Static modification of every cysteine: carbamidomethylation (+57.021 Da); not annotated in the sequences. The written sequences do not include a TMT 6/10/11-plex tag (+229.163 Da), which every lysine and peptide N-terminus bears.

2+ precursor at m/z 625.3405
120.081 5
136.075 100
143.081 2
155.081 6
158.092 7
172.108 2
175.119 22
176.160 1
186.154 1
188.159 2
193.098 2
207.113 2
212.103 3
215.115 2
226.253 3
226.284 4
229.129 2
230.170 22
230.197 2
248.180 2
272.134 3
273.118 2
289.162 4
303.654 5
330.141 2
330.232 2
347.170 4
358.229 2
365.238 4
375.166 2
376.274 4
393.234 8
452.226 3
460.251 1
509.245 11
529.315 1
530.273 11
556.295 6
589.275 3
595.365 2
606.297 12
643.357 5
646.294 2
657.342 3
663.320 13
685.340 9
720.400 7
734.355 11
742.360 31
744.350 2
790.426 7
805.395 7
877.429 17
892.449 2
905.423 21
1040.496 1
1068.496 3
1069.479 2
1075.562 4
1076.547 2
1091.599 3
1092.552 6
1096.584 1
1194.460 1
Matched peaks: y1 = 175.12; y3 = 347.17; y4 = 460.25; y6 = 720.40; y8 = 892.45; b1 = 358.23; b3 = 530.27; b4 = 643.36; b5 = 790.43; b8 = 1075.56; y1-17 = 158.09; y2-18 = 272.13; y2-17 = 273.12; y3-17 = 330.14; a1 = 330.23; Imm-F = 120.08; cleaved tag = 230.17
Hits:
1. QGDIFLGDR (confidence 0.99)
Mods: only the fixed ones; Theoretical neutral mass: 1248.6665 Da; Mass error: -0.1 ppm; Intensity explained: 24%; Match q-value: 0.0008; Source protein: Lysine-specific demethylase 2A (KDM2A, Q9Y2K7); Residues: 253-261; Measured neutral mass: 1248.666 Da; Order not fixed by the main ion series: G2-D3, G7-D8

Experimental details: Sample: Homo sapiens. Proteolysis: trypsin. Instrument: Orbitrap Fusion (fragmentation by HCD).